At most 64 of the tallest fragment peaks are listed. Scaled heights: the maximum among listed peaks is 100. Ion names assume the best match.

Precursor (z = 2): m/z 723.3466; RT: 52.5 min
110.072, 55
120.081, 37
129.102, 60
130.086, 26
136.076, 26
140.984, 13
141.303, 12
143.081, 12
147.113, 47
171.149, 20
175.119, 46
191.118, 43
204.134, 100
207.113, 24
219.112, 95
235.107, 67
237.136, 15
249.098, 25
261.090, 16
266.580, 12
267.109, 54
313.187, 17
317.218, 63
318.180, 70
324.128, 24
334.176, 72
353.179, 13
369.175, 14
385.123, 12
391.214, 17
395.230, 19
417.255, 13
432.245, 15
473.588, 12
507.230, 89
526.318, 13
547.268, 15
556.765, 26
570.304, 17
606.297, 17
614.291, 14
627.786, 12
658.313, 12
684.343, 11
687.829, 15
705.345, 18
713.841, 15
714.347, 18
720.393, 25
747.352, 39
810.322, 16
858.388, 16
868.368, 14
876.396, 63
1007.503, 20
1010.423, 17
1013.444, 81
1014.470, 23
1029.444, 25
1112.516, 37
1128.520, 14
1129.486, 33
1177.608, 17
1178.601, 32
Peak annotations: no ion series assigned
Peptide: no confident match
Measured neutral mass: 1444.679 Da

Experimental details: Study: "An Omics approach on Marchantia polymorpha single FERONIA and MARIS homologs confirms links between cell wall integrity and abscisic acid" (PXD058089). Sample organism: Marchantia polymorpha. Thalli with rhizoids ground, urea/DTT extraction, chloroform-methanol precipitation, trypsin digest; pooled library SCX StageTip fractionation; EASY-nLC 1200 C18 nanoLC, Q Exactive Plus, data-dependent Top15 HCD. Digestion enzyme: trypsin. Instrument = Q Exactive Plus; fragmentation = HCD.